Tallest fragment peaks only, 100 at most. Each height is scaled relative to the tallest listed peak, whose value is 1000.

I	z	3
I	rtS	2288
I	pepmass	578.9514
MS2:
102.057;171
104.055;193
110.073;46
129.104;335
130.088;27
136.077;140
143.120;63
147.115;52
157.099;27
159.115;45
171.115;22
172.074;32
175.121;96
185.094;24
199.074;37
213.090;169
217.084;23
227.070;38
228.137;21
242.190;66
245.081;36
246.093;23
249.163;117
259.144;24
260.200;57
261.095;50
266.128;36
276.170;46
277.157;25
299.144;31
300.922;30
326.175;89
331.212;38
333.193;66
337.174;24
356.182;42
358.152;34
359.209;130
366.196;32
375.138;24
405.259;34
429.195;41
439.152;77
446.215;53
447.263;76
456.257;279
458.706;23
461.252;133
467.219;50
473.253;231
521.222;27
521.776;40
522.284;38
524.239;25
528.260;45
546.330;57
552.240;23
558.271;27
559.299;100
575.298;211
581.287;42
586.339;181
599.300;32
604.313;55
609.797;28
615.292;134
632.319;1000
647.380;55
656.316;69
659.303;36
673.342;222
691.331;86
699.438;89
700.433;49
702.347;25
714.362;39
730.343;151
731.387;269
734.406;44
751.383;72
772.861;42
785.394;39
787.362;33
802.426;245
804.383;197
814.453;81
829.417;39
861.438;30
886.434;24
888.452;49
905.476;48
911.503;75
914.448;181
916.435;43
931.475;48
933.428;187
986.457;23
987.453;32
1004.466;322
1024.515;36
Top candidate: KGEMINMEAVGNGQTR (prob. 90%)
PTMs: none | Theoretical neutral mass: 1733.8189 Da | Error: +7.8 ppm | Matched intensity: 57% | Bonds covered: 11 of 15 | Protein match: Large ribosomal subunit assembly factor BipA (typA, A0AB35FWT7) | Position in protein: 427-442 | Protein's organism: Leuconostoc gelidum | Order not fixed by the main ion series: K1-M4, G13-Q14
Fragment ions: y1 175.121, y2 276.170, y4 461.252, y5 575.298, y6 632.319, y7 731.387, y7++ 366.196, y8 802.426, y9 931.475, b4 446.215, b5 559.299, b6 673.342, b6++ 337.174, b7 804.383, b8 933.428, b8++ 467.219, b9 1004.466, b14++ 730.343, y2-NH3 259.144, y5-NH3 558.271, y6-NH3 615.292, y7-NH3 714.362, y8-NH3 785.394, y9-NH3 914.448, b6-NH3 656.316, b7-NH3 787.362, b8-NH3++ 458.706, b9-H2O 986.457, int VG-CO 129.104, int AV-CO 143.120, int VG 157.099, int AV 171.115, int GN 172.074, int IN 228.137, int NM 246.093, int EM 261.095, int NME 375.138, imm(E) 102.057, imm(M) 104.055

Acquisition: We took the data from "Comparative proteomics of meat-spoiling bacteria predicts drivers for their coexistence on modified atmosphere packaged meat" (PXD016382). The sample: material: bacterial cells; medium: meat simulation medium; time: exponential growth phase. Proteins were digested with trypsin. The fragmentation method was HCD, and the measurements were made on Q Exactive HF-X.